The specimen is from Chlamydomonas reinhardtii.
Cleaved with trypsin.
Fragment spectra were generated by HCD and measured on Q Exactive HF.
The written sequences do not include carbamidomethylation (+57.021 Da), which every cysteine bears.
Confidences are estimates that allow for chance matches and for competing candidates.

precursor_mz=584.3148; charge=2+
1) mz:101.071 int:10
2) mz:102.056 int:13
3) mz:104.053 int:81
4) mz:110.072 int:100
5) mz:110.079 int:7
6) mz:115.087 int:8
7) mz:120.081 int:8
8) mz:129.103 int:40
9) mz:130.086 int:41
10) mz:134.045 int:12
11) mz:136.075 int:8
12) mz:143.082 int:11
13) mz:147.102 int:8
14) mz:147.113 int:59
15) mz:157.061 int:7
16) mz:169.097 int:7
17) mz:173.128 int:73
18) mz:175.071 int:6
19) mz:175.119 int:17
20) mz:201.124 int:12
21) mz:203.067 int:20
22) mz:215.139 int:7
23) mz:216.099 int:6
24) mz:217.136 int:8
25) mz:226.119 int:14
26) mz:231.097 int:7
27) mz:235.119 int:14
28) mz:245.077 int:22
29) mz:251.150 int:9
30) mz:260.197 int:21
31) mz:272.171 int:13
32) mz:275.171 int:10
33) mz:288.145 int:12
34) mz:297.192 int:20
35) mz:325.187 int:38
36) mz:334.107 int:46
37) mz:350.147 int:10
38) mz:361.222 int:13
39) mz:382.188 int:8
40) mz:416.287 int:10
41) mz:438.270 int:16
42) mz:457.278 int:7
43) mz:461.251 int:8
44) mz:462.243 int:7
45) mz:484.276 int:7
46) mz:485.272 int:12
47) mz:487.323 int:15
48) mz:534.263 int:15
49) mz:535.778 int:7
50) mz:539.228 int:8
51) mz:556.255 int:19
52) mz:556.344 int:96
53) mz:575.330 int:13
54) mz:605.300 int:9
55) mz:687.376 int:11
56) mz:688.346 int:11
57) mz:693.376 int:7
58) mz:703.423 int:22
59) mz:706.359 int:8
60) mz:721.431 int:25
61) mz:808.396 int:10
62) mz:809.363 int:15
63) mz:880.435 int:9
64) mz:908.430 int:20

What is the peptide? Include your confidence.
  SDMIHPAGVIK (confidence 99%)

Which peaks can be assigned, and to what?
y1 147.113, y2 260.197, y4 416.287, y5 487.323, y7 721.431, y7^2 361.222, b2 203.067, b3 334.107, b8 809.363, b9 908.430, y1-H2O 129.103, y1-NH3 130.086, a2 175.071, a9 880.435, internal-PAG 226.119, internal-PAGV 325.187, internal-MIH 382.188, internal-PAGVI 438.270, imm M 104.053, imm H 110.072

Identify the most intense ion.
m/z 110.072 is imm H: the immonium ion of histidine.

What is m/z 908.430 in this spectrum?
m/z 908.430 is assigned as b9, that is, the first 9 residues (SDMIHPAGV), charge 1+.